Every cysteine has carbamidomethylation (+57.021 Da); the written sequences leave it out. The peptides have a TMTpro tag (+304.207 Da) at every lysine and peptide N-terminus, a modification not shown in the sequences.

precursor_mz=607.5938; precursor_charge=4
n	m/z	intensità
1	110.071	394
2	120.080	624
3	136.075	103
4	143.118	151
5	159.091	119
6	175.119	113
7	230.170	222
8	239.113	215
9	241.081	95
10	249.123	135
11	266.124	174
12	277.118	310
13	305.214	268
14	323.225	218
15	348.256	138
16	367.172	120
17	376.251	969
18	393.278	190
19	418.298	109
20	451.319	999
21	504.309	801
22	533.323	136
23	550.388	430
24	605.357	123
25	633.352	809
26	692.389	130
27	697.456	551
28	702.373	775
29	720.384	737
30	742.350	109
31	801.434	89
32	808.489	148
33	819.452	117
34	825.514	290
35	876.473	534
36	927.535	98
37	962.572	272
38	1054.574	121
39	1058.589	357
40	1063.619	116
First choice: AQESVGIFEVTHQFVK, 99%
Molecular formula: C99[13C]14H177N23[15N]4O31
Backbone bonds with an ion: 12 of 15
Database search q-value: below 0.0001
Taxon: Mus musculus
Order not fixed by the main ion series: I7-V10
Peak identities:
y1 451.319
b1 376.251
b3 633.352
b2 504.309
b4-H2O 702.373
b4 720.384
immonium F 120.080
y3 697.456
b6 876.473
y2 550.388
immonium H 110.071
int(FE) 277.118
y4 825.514
y5 962.572
whole tag 305.214
int(TH) 239.113
int(HQ) 266.124
y4-NH3 808.489
a1 348.256
int(FE-CO) 249.123
a4 692.389
a3 605.357
int(THQ) 367.172
b5 819.452
y6 1063.619
b5-H2O 801.434

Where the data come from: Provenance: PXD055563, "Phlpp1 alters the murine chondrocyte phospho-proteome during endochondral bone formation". The sample material stems from Mus musculus. Experimental condition: material: chondrocytes; extract: total protein (unenriched); fraction: 09. The protease used was trypsin. Which instrument? Orbitrap Fusion Lumos.